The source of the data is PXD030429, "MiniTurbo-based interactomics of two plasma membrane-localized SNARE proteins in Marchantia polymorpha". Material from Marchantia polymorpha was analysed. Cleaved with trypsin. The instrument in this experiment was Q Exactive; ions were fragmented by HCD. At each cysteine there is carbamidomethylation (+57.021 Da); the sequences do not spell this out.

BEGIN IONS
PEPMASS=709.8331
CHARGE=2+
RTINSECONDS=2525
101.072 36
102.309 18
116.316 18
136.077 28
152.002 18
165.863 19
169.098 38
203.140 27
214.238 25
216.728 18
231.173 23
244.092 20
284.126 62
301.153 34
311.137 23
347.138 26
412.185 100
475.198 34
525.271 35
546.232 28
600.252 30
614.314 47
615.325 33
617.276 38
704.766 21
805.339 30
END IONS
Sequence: M(+15.99)AQQAASTPADQLA, 0.90
Modified residues: oxidation on M1
Molecular formula: C57H95N17O23S
Matched intensity: 59%
Backbone bonds with an ion: 6 of 13
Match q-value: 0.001
Order taken from the database: M1-Q3, S7-T8, P9-Q12, L13-A14
Peaks accounted for: 203.140: y2; 614.314: y6; 347.138: b3; 475.198: b4; 546.232: b5; 617.276: b6; 805.339: b8; 600.252: b6-NH3; 284.126: internal PAD; 412.185: internal PADQ; 525.271: internal PADQL; 101.072: immonium Q